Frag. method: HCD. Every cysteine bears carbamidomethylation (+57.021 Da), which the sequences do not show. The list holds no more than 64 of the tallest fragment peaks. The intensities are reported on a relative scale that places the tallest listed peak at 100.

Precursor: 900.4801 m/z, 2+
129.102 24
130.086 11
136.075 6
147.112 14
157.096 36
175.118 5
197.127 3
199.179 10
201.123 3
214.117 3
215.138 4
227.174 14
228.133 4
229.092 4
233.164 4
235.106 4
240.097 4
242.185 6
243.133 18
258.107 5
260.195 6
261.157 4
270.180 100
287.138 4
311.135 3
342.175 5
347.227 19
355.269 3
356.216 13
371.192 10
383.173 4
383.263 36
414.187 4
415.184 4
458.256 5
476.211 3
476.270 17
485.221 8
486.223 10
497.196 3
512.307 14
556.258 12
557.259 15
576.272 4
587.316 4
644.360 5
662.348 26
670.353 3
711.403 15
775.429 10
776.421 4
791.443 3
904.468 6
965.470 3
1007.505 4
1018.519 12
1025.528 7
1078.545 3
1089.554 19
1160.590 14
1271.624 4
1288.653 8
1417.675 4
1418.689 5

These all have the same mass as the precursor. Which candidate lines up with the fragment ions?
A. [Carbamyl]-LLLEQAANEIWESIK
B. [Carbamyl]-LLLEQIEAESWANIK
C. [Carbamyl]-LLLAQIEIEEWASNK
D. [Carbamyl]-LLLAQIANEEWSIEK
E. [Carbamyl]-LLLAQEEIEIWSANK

The peptide is [Carbamyl]-LLLEQAANEIWESIK (A). b and y ions with a match: 18 for A, 9 for B, 6 for C, 7 for D and 8 for E.

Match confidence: 99%
Peak labels:
* 129.102 = a1
* 130.086 = y1-NH3
* 147.112 = y1
* 157.096 = b1
* 199.179 = int LL-CO
* 201.123 = int SI
* 215.138 = int LE-CO
* 227.174 = int LL
* 240.097 = int EQ-H2O
* 242.185 = a2
* 243.133 = int LE
* 258.107 = int EQ
* 260.195 = y2
* 270.180 = b2
* 347.227 = y3
* 355.269 = a3
* 356.216 = int LLE
* 371.192 = int LEQ
* 383.263 = b3
* 458.256 = y4-H2O
* 476.270 = y4
* 512.307 = b4
* 662.348 = y5
* 711.403 = b6
* 775.429 = y6
* 904.468 = y7
* 1007.505 = b9-H2O
* 1018.519 = y8
* 1025.528 = b9
* 1089.554 = y9
* 1160.590 = y10
* 1271.624 = y11-NH3
* 1288.653 = y11
* 1417.675 = y12
* 1418.689 = y12 M+1